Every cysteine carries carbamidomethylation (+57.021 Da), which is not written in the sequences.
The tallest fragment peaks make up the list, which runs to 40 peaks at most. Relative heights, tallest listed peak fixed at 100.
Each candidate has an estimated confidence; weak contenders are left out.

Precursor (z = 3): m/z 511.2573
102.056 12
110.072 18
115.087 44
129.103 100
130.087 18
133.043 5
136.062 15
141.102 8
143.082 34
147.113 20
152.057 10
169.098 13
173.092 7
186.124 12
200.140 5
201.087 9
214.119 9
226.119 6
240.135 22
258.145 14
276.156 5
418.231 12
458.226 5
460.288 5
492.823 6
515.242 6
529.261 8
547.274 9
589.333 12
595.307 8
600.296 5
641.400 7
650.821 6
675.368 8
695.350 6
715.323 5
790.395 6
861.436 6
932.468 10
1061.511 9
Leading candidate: AAAEKEAADKEAAEK [firm]
Mods: none | Monoisotopic mass: 1530.7526 Da | Matched intensity: 73% | Cleavages seen: 12 of 14 | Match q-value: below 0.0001 | Taxon: Neurospora crassa | Measured neutral mass: 1530.750 Da | Residues the ladder does not order: none
Marked peaks: Imm-E = 102.056, a2 = 115.087, y1-18 = 129.103, y1-17 = 130.087, b2 = 143.082, y1 = 147.113, int(AE-28) = 173.092, a3 = 186.124, int(AE) = 201.087, b3 = 214.119, y2-18 = 258.145, y2 = 276.156, y4 = 418.231, y9-17^2+ = 458.226, y5-18 = 529.261, y5 = 547.274, y11^2+ = 595.307, b6 = 600.296, y12-18^2+ = 650.821, y6 = 675.368, y13^2+ = 695.350, y7 = 790.395, y8 = 861.436, y9 = 932.468, y10 = 1061.511

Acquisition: The origin of the sample is Neurospora crassa. Experimental condition: strain: FGSC 2489; genotype: wild type; medium: Vogel's salts, pre-grown on 2% sucrose; treatment: D-galacturonic acid + L-rhamnose; dose: 1 mM each; time: 2 minute. The digest was prepared with trypsin. Data were collected on Q Exactive.